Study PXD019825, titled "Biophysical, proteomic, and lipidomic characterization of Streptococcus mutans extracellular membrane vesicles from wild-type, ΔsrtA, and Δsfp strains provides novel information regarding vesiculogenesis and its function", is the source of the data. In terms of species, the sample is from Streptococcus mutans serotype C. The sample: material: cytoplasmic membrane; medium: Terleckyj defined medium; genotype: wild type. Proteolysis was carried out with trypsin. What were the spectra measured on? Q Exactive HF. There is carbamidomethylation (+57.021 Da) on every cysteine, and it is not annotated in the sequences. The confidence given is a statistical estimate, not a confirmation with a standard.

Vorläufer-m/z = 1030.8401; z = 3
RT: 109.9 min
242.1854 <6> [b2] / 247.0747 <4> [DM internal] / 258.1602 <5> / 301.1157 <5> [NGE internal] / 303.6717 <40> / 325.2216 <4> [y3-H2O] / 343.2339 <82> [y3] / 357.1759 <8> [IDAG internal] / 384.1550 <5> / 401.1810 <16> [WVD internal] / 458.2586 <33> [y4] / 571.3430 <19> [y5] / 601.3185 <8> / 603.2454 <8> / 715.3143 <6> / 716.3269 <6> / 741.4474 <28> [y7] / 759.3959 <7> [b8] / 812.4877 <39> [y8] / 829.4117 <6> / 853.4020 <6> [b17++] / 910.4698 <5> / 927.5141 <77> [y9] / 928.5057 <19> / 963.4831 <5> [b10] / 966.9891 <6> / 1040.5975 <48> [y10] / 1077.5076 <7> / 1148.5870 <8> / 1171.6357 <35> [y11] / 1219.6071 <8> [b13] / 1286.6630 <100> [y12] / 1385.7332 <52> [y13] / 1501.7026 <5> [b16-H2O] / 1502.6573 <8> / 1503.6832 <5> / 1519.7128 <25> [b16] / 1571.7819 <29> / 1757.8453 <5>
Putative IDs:
1) LKNSSAGTGFNAANGEWVDMIDAGIIDPVK [99%]
Mods: none | Precursor mass error: -4.6 ppm | Explained intensity: 78% | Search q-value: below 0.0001